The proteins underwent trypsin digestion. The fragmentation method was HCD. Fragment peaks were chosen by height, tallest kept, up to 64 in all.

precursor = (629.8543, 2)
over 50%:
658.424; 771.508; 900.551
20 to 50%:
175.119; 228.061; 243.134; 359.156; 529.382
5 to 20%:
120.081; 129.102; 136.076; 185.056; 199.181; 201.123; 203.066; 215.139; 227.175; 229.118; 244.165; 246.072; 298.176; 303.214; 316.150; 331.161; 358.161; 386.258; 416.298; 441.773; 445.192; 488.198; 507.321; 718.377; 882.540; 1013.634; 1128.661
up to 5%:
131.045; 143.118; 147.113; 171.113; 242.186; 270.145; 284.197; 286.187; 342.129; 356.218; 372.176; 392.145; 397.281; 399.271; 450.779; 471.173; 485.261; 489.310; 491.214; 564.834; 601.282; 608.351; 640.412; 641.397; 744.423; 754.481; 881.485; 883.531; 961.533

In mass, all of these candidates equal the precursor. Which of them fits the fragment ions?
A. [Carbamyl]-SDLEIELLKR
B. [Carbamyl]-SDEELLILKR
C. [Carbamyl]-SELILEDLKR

A
b and y ions matched: 18 for A, 10 for B and 6 for C.

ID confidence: confident, 99%
Ions assigned:
900.551 → y7
771.508 → y6
658.424 → y5
228.061 → b2-H2O
529.382 → y4
175.119 → y1
359.156 → b3
243.134 → int(LE)
331.161 → a3
1013.634 → y8
882.540 → y7-H2O
416.298 → y3
488.198 → b4
201.123 → int(DL-CO)
215.139 → int(LE-CO)
303.214 → y2
1128.661 → y9
441.773 → y7-H2O 2+
229.118 → int(DL)
358.161 → int(DLE)
246.072 → b2
507.321 → y8 2+
227.175 → int(LL)
199.181 → int(LL-CO)
386.258 → y6 2+
286.187 → y2-NH3
450.779 → y7 2+
640.412 → y5-H2O
356.218 → int(LEI)
372.176 → int(EIE)
754.481 → y6-NH3
883.531 → y7-NH3
131.045 → b1
601.282 → b5
641.397 → y5-NH3
564.834 → y9 2+
242.186 → int(LK)
485.261 → int(LEIE)
399.271 → y3-NH3